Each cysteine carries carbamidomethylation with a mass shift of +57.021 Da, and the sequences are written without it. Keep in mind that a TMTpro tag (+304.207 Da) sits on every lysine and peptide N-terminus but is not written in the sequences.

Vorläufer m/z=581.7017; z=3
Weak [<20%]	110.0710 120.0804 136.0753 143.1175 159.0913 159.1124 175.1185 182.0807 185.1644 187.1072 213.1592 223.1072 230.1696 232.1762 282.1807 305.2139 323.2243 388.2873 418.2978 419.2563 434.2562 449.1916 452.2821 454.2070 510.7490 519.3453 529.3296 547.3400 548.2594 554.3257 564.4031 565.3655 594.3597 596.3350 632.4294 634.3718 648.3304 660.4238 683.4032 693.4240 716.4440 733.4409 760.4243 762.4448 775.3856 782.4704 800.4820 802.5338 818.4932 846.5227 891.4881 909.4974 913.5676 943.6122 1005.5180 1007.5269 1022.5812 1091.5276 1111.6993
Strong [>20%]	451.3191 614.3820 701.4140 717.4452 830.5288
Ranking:
- EILGIIVSYK (probable)
- ELLGILVSYK (outside chance)
Modifications: only the fixed ones
Share of listed intensity explained: 81%
Backbone bonds with an ion: 9 of 9
Order not shown by the fragments: none
Labelled peaks for the first candidate:
imm(Y): 136.0753
int VS-CO: 159.1124
int IV-CO: 185.1644
int VS: 187.1072
int IV: 213.1592
cleaved tag: 305.2139
b1: 434.2562
y1: 451.3191
a2: 519.3453
b2-H2O: 529.3296
b2: 547.3400
y2: 614.3820
a3: 632.4294
b3: 660.4238
y3-H2O: 683.4032
y3: 701.4140
b4: 717.4452
y4-H2O: 782.4704
y4: 800.4820
a5: 802.5338
b5: 830.5288
y5: 913.5676
b6: 943.6122
b8-H2O: 1111.6993

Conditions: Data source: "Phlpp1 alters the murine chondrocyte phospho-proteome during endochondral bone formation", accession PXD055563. Derived from Mus musculus. Recorded for this sample: material: chondrocytes; extract: total protein (unenriched); fraction: 10. The proteins underwent trypsin digestion. Run on Orbitrap Fusion Lumos.